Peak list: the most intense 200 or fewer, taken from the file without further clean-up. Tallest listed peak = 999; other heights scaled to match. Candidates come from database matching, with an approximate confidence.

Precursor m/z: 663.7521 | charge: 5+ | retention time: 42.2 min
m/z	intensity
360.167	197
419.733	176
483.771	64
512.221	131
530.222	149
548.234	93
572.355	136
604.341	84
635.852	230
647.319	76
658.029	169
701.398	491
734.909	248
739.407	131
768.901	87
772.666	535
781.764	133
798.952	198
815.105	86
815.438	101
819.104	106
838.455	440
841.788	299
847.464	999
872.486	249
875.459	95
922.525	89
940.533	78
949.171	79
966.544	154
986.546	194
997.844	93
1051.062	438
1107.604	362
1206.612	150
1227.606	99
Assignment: NLPFDSTPTQLEEVFKNFGAIKHEGIQVR
Certainty: 0.90
Modifications: none
Precursor error: +4.4 ppm
Explained intensity: 63%
Cleavages seen: 13 of 28
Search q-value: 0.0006
Order taken from the database: N1-T7, T9-Q10, E13-V14, N17-F18, G19-I21, G25-R29
Assignments: y(22)+++ at 847.464; y(6) at 701.398; y(7) at 838.455; y(18)++ at 1051.062; y(19)++ at 1107.604; y(15)++ at 872.486; y(13)++ at 734.909; y(14)++ at 798.952; y(17)++ at 986.546; y(7)++ at 419.733; y(17)+++ at 658.029; y(8) at 966.544; y(5) at 572.355; y(21)+++ iso1 at 815.438; internal PFDST at 548.234; y(21)+++ at 815.105; y(11)++ at 604.341; y(8)++ at 483.771

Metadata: The sample material stems from Arabidopsis thaliana. Sample conditions: material: rosette leaf, StrepTactin affinity eluate. The proteins were cleaved with trypsin. Recorded on Q Exactive.